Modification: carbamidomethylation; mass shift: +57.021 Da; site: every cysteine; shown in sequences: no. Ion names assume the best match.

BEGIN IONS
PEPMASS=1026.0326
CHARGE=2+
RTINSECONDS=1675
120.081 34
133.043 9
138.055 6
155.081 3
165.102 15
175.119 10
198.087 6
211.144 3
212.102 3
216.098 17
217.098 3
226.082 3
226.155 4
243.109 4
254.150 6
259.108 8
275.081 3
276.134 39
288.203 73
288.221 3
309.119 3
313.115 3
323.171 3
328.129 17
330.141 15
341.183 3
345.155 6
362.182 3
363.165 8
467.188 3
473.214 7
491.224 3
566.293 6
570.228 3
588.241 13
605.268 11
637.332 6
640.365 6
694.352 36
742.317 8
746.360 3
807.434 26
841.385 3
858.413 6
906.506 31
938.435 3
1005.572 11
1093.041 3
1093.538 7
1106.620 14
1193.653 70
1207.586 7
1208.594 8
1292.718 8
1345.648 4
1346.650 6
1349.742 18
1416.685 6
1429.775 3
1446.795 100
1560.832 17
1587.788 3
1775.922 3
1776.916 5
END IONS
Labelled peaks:
- immonium F, 120.081
- int(PG), 155.081
- y1, 175.119
- int(QS-H2O), 198.087
- int(NP), 212.102
- int(QS), 216.098
- int(QN), 243.109
- int(PGV), 254.150
- b2-NH3, 259.108
- b2, 276.134
- y2, 288.203
- int(SQN), 330.141
- int(PGVS), 341.183
- b3-H2O, 345.155
- b3, 363.165
- b4-H2O, 473.214
- b4, 491.224
- y4, 566.293
- b5-NH3, 588.241
- b5, 605.268
- y5, 637.332
- y6, 694.352
- b7-NH3, 742.317
- y7, 807.434
- b8-NH3, 841.385
- b8, 858.413
- y8, 906.506
- y9, 1005.572
- y10, 1106.620
- y11, 1193.653
- y12, 1292.718
- y13, 1349.742
- y14-NH3, 1429.775
- y14, 1446.795
- y15, 1560.832
- y17, 1775.922
- y17+i, 1776.916
Peptide candidates: {"FQSQNPGVSTVVLGAYDLR": "99%"}
PTMs: none; Elemental formula: C91H143N25O29; Error: +1.1 ppm; Share of listed intensity explained: 82%; Backbone bonds with an ion: 16 of 18; Organism: Homo sapiens; Precursor neutral mass: 2050.051 Da; Termini: one end was not made by the enzyme; Residues whose order the peaks leave open: F1-Q2, Y16-D17

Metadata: This sample is of Homo sapiens origin. The protein sample was treated with trypsin for digestion. MS/MS acquired on Q Exactive HF.